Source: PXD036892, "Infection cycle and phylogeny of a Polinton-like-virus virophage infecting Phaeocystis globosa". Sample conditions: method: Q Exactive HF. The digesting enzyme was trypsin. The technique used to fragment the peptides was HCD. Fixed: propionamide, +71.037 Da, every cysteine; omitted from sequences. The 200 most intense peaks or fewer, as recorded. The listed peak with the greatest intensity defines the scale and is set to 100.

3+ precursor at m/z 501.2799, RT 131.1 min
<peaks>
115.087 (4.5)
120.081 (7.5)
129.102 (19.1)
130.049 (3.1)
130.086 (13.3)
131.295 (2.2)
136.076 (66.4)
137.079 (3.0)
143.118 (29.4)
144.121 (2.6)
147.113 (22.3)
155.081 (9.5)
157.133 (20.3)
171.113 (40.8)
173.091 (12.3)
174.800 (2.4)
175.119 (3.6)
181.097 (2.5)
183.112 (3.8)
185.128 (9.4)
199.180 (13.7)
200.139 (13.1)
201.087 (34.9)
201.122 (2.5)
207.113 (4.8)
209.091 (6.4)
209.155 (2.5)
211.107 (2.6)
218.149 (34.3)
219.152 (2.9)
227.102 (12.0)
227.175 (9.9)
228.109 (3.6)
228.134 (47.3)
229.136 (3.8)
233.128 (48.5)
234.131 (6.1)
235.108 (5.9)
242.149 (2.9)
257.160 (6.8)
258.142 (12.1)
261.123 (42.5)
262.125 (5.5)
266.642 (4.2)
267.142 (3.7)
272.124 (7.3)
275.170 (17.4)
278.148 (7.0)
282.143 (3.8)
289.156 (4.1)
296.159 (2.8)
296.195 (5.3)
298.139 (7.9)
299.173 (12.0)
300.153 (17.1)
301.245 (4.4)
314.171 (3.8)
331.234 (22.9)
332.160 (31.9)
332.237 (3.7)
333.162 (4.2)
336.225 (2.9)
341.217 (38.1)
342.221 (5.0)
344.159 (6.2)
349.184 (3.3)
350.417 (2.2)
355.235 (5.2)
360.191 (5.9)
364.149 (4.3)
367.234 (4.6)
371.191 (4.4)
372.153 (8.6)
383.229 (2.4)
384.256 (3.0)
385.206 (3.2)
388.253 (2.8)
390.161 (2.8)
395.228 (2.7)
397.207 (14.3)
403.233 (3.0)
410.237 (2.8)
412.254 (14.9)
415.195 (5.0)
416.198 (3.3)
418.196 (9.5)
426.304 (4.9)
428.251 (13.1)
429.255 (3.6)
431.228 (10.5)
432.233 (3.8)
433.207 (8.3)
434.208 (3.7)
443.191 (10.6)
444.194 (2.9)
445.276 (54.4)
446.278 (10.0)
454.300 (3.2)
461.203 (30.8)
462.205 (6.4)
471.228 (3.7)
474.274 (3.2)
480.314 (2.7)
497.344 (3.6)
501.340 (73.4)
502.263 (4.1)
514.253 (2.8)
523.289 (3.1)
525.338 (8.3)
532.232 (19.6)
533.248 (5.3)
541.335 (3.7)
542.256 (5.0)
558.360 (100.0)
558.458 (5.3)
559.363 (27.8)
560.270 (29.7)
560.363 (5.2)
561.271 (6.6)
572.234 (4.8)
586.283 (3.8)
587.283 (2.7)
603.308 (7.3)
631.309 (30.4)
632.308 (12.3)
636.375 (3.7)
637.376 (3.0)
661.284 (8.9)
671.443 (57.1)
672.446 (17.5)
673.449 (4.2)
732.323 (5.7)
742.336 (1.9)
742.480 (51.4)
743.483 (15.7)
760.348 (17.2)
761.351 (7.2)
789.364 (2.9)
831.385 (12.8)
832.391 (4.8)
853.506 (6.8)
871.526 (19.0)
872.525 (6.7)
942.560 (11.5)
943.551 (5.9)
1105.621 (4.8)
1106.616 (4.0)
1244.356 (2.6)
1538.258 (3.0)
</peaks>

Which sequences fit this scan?
VAEPYAEALLNLAK, 99%

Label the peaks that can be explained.
y(1) 147.11
y(2) 218.15
y(3) 331.23
y(4) 445.28
y(5) 558.36
y(6) 671.44
y(6)++ 336.23
y(7) 742.48
y(8) 871.53
y(9) 942.56
y(10) 1105.62
b(2) 171.11
b(3) 300.15
b(4) 397.21
b(5) 560.27
b(6) 631.31
b(7) 760.35
b(8) 831.39
y(1)-H2O 129.10
y(1)-NH3 130.09
y(2)-H2O 200.14
y(2)-NH3 201.12
y(4)-NH3 428.25
y(5)-NH3 541.34
y(8)-H2O 853.51
b(3)-H2O 282.14
b(5)-H2O 542.26
b(7)-H2O 742.34
a(2) 143.12
a(6) 603.31
internal-AL-CO 157.13
internal-AE-CO 173.09
internal-AL 185.13
internal-LL-CO 199.18
internal-AE 201.09
internal-YA-CO 207.11
internal-EP-H2O 209.09
internal-EP 227.10
internal-LL 227.18
internal-LN 228.13
internal-PY-CO 233.13
internal-YA 235.11
internal-PY 261.12
internal-AEA 272.12
internal-EAL-H2O 296.16
internal-AEP 298.14
internal-NLA 299.17
internal-EAL 314.17
internal-PYA 332.16
internal-LLN 341.22
internal-YAE 364.15
internal-AEAL 385.21
internal-ALLN 412.25
internal-LLNL 454.30
internal-AEPY 461.20
immonium Y 136.08
immonium Y isotope 137.08
a(2) isotope 144.12
y(2) isotope 219.15
internal-LN isotope 229.14
internal-PY-CO isotope 234.13
internal-PY isotope 262.13
y(3) isotope 332.24
internal-PYA isotope 333.16
internal-LLN isotope 342.22
y(4)-NH3 isotope 429.26
y(4) isotope 446.28
internal-AEPY isotope 462.21
y(5) isotope 559.36
y(5) 2nd isotope 560.36
b(5) isotope 561.27
b(6) isotope 632.31
y(6) isotope 672.45
y(6) 2nd isotope 673.45
y(7) isotope 743.48
b(7) isotope 761.35
b(8) isotope 832.39
y(8) isotope 872.53
y(10) isotope 1106.62

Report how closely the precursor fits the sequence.
The computed m/z is 501.2802; the error is therefore -0.6 ppm.

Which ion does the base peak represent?
You are looking at y(5) at m/z 558.360, which corresponds to the last 5 residues (LNLAK), charge 1+.